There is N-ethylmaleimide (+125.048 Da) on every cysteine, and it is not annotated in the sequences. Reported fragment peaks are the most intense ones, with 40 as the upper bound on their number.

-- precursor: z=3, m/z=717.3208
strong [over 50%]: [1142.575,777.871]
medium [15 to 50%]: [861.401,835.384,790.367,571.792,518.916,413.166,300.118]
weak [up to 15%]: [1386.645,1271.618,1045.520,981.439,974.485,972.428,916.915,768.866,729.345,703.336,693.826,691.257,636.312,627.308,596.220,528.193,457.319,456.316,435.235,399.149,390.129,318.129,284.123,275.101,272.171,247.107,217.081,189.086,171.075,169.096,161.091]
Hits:
#1 TSEYDPADEPALASMHYPR (secure)
Modifications: none | Calculated mass: 2148.9422 Da | Precursor mass error: -0.8 ppm | Cleavages seen: 15 of 18 | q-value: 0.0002 | Measured neutral mass: 2148.941 Da
Peaks accounted for: 272.171 -> y2, 435.235 -> y3, 703.336 -> y5, 790.367 -> y6, 861.401 -> y7, 974.485 -> y8, 1045.520 -> y9, 1142.575 -> y10, 571.792 -> y10^2, 1271.618 -> y11, 636.312 -> y11^2, 1386.645 -> y12, 693.826 -> y12^2, 729.345 -> y13^2, 777.871 -> y14^2, 835.384 -> y15^2, 916.915 -> y16^2, 981.439 -> y17^2, 189.086 -> b2, 318.129 -> b3, 596.220 -> b5, 627.308 -> y11-H2O^2, 768.866 -> y14-H2O^2, 972.428 -> y17-H2O^2, 171.075 -> b2-H2O, 300.118 -> b3-H2O, 161.091 -> a2, 169.096 -> internal PA, 217.081 -> internal SE, 284.123 -> internal DPA, 399.149 -> internal DPAD, 413.166 -> internal PADE

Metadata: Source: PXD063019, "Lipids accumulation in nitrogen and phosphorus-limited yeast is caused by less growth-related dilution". Organisms in this study: Yarrowia lipolytica and Rhodotorula toruloides. Experimental condition: strain: IFO0880; material: cells; method: label-free data-dependent acquisition, Orbitrap Fusion Lumos. Digestion of the proteins employed trypsin. Fragment ions were generated by HCD.